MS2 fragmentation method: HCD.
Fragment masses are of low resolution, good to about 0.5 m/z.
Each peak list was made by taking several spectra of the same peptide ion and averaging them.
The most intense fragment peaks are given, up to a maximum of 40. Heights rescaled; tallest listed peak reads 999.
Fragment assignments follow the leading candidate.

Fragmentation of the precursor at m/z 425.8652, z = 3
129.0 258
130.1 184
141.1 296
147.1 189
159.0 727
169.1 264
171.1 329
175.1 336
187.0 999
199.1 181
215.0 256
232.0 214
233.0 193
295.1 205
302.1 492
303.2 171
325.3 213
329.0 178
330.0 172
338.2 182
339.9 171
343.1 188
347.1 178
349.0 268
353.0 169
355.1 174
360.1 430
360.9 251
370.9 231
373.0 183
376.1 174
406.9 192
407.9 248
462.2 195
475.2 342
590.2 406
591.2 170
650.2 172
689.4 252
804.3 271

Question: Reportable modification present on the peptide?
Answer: No, nothing to report.

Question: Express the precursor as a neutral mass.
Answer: 1274.574 Da, found by subtracting 1.00728 from the m/z and multiplying the difference by 3.

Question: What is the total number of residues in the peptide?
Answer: 12 residues in total.

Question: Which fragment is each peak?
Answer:
129.0: y1-H2O
147.1: y1
187.0: a2
215.0: b2
360.1: y3
475.2: y4
590.2: y5
591.2: y5 iso1
689.4: y6
804.3: y7

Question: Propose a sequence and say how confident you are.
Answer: VDADADVDDGRK
Probability correct: 99%

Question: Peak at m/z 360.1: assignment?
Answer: The signal at m/z 360.1 is annotated y3: the last 3 residues (GRK), charge 1+.

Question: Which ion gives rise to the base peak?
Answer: The peak at m/z 187.0 comes from a2, that is, the first 2 residues (VD), charge 1+, minus CO.

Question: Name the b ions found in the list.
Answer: b2.